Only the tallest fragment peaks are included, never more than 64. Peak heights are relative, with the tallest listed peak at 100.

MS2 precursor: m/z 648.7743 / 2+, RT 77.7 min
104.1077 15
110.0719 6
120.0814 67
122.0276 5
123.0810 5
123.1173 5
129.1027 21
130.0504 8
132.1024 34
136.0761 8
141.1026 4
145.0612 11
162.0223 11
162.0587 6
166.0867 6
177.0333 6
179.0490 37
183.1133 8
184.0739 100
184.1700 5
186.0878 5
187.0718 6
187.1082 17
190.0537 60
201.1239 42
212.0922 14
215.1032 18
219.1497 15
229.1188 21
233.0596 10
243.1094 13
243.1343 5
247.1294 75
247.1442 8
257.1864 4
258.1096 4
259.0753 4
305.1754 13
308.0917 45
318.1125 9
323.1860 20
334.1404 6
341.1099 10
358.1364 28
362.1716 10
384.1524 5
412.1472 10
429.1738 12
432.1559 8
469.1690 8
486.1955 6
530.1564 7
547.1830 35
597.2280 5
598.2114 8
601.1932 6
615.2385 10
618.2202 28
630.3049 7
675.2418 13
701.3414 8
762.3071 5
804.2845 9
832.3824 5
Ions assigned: 120.0814 = imm. F, 132.1024 = y1, 162.0587 = a1, 190.0537 = b1, 229.1188 = y2-H2O, 247.1294 = y2, 258.1096 = AGE internal, 318.1125 = b2, 334.1404 = GEF internal, 358.1364 = QND internal, 362.1716 = FVD internal, 429.1738 = QNDA internal, 432.1559 = b3, 530.1564 = b4-NH3, 547.1830 = b4, 601.1932 = b5-NH3, 618.2202 = b5, 675.2418 = b6, 804.2845 = b7
Interpretation: (ac)-M(ox)QNDAGEFVDL (prob. 0.99)
Calculated monoisotopic mass: 1295.5340 Da
Share of listed intensity explained: 43%
Bond coverage: 9 of 10
Order not shown by the fragments: F8-V9

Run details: The analysed material came from Mus musculus. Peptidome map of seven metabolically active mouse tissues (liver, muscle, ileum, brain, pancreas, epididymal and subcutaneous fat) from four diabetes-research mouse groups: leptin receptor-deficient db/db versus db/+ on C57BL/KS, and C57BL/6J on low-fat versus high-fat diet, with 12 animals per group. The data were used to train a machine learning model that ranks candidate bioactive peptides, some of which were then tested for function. These peptides were analyzed without prior protease digestion. Fragmentation type: HCD.